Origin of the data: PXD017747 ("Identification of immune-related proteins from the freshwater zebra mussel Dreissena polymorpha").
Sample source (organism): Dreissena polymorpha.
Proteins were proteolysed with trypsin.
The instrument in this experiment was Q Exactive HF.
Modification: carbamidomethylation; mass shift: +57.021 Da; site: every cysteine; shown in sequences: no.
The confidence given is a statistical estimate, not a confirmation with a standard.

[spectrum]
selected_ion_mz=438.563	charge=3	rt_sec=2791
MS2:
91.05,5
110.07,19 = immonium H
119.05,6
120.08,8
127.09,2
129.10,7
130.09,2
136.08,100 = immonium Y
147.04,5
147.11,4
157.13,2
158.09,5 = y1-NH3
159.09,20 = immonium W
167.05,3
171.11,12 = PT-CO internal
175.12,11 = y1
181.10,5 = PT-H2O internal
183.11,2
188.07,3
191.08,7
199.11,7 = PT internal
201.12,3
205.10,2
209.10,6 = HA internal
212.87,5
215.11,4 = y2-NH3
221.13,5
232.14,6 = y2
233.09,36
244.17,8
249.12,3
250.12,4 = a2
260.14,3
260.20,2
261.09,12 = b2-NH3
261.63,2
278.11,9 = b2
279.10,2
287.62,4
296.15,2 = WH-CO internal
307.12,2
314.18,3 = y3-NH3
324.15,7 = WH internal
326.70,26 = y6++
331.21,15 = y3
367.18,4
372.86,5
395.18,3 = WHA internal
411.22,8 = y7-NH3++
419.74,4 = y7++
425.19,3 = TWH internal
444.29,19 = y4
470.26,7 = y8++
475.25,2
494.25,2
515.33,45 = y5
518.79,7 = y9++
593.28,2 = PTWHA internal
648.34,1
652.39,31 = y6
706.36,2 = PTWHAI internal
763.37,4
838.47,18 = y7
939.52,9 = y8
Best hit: YNPTWHAIVGR (99%)
Theoretical neutral mass: 1312.6677 Da
Cleavages seen: 9 of 10
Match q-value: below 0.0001
Precursor neutral mass: 1312.667 Da
Order not shown by the fragments: Y1-N2